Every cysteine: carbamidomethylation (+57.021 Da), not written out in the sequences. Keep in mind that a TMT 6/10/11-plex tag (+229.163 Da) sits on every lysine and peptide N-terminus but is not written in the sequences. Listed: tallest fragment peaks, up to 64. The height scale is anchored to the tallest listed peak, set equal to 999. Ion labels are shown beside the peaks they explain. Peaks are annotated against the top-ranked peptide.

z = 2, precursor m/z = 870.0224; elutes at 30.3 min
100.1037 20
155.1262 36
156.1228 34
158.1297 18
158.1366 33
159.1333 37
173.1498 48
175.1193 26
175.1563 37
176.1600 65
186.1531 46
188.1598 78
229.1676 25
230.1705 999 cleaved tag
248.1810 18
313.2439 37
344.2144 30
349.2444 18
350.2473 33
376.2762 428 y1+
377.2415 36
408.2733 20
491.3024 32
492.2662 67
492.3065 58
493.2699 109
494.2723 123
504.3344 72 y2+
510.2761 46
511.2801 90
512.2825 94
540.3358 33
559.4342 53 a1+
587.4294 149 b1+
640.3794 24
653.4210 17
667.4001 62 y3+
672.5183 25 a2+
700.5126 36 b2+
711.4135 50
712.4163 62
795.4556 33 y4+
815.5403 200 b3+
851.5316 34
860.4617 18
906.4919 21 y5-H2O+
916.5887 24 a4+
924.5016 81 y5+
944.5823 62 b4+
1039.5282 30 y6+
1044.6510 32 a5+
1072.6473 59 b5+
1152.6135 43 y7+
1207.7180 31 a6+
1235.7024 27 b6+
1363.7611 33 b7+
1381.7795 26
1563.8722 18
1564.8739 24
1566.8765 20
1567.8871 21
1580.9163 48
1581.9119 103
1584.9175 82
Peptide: KLDEQYQK
Confidence: 0.99
Could also be: nothing close
Formula: C70[13C]12H134N15[15N]3O22
Bond coverage: 7 of 7
From protein: Prefoldin subunit 3 (Vbp1, P61759)
Order not shown by the fragments: none

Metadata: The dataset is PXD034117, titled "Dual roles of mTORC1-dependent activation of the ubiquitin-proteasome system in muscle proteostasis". Organism: Mus musculus. Sample details: material: skeletal muscle. Protein digestion was performed with trypsin. Mass spectrometer: Q Exactive HF.